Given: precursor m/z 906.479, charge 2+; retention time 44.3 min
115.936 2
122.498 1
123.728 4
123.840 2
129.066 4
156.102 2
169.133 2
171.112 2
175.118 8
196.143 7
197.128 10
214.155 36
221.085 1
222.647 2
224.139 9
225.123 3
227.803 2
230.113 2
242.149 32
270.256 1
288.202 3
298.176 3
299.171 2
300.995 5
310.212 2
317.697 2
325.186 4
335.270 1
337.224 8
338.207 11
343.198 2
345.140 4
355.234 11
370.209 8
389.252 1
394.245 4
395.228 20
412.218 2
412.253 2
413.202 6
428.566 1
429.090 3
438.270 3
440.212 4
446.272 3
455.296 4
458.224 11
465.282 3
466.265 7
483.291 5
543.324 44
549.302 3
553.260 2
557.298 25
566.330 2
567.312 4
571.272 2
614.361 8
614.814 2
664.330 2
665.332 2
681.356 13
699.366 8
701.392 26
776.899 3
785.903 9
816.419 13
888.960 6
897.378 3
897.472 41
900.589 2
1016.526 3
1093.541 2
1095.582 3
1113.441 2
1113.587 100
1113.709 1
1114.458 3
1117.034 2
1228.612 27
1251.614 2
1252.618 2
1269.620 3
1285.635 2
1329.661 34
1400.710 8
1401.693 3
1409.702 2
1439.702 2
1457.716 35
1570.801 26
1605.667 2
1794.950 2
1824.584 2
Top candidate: QILGATDPK(lac)DSAPGTIR, 90%
Mods: lactylation on K9
Elemental formula: C77H130N22O28
Intensity explained: 84%
Cleavages seen: 15 of 16
Protein: Nucleoside diphosphate kinase (LOC113205484, A0A6J1S7C4)
Position in protein: 90-106
Stretches of unproven order: Q1-I2
What each peak is: 175.12 = y1; 288.20 = y2; 389.25 = y3; 446.27 = y4; 543.32 = y5; 614.36 = y6; 701.39 = y7; 816.42 = y8; 1016.53 = y9; 1113.59 = y10; 557.30 = y10²⁺; 1228.61 = y11; 614.81 = y11²⁺; 1329.66 = y12; 665.33 = y12²⁺; 1400.71 = y13; 1457.72 = y14; 1570.80 = y15; 785.90 = y15²⁺; 242.15 = b2; 355.23 = b3; 412.25 = b4; 483.29 = b5; 699.37 = b7; 1269.62 = b12; 1095.58 = y10-H2O; 1439.70 = y14-H2O; 776.90 = y15-H2O²⁺; 224.14 = b2-H2O; 225.12 = b2-NH3; 337.22 = b3-H2O; 338.21 = b3-NH3; 394.25 = b4-H2O; 395.23 = b4-NH3; 465.28 = b5-H2O; 466.27 = b5-NH3; 566.33 = b6-H2O; 567.31 = b6-NH3; 681.36 = b7-H2O; 1093.54 = b10-H2O; 1251.61 = b12-H2O; 214.16 = a2; 455.30 = a5; 897.47 = parent-H2O²⁺; 129.07 = internal GA; 171.11 = internal LG; 230.11 = internal GAT; 298.18 = internal PK(lac); 343.20 = internal LGAT; 345.14 = internal GATD; 413.20 = internal DPK(lac); 571.27 = internal PK(lac)DSA; 1252.62 = b12-H2O 13C

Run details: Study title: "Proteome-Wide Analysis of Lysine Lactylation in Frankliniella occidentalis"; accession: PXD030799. The sample under study is from Frankliniella sp. BIOUG14947-G11. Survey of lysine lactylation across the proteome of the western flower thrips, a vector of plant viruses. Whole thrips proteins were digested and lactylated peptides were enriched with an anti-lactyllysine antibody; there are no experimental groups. The sample: material: whole insect; extract: anti-lactyllysine immunoaffinity enrichment. Proteins were digested with trypsin. For these measurements the instrument was Q Exactive HF and fragmentation was done by HCD.